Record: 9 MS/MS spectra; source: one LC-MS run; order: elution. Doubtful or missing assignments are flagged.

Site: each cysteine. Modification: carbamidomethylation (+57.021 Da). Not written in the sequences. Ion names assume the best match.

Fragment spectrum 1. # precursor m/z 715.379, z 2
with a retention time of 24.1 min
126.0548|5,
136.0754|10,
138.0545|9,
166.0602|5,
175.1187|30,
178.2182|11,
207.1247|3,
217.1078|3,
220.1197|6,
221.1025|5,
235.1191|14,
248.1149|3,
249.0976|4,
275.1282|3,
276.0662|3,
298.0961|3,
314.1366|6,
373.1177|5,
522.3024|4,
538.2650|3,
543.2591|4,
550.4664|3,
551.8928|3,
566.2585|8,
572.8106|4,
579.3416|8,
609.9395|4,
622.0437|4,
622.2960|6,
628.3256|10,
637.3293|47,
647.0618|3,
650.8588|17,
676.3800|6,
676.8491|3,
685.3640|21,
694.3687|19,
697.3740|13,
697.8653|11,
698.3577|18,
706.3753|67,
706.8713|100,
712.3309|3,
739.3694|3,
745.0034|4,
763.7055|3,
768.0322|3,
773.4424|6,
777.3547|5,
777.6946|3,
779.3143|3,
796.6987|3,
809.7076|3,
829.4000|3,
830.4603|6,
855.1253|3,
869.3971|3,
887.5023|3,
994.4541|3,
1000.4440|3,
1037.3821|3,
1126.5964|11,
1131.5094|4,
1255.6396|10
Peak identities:
  706.8713 parent-NH3^2+
  706.3753 parent-H2O^2+
  175.1187 y1
  650.8588 y12^2+
  1126.5964 b11
  628.3256 b12^2+
  1255.6396 b12
  543.2591 b5
  522.3024 y9^2+
  887.5023 y8
Sequences that fit: {"EGAERGVSAIRER": "45%"}
Neutral mass: 1428.743 Da

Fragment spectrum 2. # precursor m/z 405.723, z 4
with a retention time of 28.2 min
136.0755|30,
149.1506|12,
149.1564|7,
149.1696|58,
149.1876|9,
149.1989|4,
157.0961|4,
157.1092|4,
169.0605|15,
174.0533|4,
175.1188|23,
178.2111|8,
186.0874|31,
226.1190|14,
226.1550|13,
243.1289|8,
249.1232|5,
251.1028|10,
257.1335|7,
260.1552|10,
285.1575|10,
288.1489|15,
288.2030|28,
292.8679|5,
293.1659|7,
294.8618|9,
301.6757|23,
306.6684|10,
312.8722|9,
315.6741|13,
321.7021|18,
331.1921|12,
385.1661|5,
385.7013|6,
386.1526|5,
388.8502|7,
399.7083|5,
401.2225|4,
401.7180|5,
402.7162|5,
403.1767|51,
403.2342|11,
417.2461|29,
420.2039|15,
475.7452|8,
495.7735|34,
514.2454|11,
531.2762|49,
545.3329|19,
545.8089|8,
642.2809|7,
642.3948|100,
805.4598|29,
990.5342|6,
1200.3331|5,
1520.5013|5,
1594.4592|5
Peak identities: none
Sequences that fit: no peptide assigned
Neutral mass: 1618.863 Da

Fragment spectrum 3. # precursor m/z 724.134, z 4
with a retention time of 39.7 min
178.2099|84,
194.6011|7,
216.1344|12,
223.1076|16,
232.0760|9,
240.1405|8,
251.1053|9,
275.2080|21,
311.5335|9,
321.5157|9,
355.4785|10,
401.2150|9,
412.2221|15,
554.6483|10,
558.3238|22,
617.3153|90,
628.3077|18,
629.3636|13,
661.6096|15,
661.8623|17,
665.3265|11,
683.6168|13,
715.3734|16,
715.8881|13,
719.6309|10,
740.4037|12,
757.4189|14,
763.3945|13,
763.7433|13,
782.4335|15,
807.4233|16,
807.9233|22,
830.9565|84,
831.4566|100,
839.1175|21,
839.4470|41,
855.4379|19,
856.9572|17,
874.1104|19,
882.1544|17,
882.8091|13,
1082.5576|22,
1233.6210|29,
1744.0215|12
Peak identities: none
Sequences that fit: unassigned
Neutral mass: 2892.507 Da

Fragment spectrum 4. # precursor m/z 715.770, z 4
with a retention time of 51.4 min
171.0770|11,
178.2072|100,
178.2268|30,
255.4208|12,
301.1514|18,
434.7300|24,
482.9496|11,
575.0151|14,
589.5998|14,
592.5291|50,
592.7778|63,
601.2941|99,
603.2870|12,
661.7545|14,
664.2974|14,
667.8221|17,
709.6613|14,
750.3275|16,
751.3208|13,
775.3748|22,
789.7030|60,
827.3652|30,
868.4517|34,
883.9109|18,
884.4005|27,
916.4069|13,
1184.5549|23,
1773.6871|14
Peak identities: none
Sequences that fit: unknown
Neutral mass: 2859.051 Da

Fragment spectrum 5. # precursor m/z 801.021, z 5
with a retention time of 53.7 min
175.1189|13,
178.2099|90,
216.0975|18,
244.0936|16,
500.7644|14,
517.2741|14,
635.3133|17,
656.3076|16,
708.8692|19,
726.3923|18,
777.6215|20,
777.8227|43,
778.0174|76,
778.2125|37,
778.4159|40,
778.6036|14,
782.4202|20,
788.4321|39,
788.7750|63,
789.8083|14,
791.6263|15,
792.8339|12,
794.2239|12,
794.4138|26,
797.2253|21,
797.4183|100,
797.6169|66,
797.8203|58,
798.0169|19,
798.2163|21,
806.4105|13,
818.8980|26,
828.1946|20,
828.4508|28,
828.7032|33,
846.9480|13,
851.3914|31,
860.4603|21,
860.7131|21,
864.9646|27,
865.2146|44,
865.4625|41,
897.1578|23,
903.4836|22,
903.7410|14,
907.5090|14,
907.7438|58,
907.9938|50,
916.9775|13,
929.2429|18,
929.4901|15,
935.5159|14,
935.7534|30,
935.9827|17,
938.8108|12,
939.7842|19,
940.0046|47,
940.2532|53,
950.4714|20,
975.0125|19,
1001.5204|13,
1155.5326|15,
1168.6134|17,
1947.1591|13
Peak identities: none
Sequences that fit: no peptide assigned
Neutral mass: 4000.069 Da

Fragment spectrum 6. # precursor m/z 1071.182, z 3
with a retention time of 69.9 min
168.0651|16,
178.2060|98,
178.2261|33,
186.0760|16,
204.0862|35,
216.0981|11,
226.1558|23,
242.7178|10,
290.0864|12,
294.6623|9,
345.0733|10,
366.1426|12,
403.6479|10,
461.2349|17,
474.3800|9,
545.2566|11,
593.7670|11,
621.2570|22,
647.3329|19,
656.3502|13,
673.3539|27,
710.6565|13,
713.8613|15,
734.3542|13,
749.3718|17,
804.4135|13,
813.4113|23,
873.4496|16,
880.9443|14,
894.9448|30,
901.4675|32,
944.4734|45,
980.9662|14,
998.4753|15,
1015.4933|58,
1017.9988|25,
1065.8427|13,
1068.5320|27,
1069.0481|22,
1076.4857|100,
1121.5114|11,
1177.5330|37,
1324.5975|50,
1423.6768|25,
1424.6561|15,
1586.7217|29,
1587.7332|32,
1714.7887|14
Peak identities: none
Sequences that fit: no confident match
Neutral mass: 3210.524 Da

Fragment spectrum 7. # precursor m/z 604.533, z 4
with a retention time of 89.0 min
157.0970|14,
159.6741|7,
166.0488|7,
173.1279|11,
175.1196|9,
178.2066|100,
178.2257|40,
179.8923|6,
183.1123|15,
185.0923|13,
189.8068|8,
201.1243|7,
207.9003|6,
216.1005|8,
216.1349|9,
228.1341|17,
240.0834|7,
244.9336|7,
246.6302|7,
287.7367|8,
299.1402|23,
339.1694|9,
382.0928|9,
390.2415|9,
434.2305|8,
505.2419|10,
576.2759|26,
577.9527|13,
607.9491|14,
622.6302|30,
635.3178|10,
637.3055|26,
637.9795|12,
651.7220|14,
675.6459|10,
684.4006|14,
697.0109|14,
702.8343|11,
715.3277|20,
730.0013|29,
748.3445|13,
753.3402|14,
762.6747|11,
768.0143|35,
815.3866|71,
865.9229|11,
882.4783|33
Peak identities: none
Sequences that fit: unknown
Neutral mass: 2414.103 Da

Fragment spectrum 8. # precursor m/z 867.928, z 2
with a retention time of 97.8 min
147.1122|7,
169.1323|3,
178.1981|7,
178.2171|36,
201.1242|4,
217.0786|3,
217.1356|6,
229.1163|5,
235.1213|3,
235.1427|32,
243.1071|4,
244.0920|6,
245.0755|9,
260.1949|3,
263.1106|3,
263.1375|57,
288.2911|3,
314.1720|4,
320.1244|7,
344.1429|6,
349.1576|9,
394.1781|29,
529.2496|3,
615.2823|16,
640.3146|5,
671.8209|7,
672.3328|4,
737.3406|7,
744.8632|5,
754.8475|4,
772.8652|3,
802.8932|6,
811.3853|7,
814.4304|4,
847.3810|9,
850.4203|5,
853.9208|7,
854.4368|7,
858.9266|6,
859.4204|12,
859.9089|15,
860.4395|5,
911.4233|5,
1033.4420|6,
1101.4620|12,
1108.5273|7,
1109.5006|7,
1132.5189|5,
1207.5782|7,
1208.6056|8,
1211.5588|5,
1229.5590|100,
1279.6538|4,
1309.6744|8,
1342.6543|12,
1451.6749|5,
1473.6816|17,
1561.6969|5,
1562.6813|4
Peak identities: none
Sequences that fit: no confident match
Neutral mass: 1733.841 Da

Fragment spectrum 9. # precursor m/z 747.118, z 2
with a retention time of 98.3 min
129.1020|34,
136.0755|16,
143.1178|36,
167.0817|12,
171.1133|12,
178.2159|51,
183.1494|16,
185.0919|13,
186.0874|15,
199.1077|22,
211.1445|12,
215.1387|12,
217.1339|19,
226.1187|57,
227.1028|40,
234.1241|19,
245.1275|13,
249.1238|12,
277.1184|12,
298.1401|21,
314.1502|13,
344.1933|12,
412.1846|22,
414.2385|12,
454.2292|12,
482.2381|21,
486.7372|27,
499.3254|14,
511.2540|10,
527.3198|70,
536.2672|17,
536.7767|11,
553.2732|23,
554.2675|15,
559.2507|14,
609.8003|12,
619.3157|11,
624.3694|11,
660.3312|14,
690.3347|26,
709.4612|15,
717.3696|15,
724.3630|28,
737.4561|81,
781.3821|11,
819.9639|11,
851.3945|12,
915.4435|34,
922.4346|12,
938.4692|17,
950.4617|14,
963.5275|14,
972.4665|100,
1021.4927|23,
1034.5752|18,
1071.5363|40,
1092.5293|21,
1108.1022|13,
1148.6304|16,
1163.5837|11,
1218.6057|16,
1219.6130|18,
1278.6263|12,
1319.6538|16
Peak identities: none
Sequences that fit: unidentified
Neutral mass: 1492.221 Da

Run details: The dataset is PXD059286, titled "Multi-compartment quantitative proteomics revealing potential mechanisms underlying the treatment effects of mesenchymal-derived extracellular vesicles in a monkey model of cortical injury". Sample organism: Macaca mulatta. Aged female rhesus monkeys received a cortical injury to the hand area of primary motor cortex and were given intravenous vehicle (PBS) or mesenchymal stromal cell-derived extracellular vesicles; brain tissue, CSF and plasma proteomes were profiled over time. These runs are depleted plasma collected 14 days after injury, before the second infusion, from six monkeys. Proteins were subjected to digestion with trypsin. Instrument: Orbitrap Fusion Lumos (fragmentation by HCD).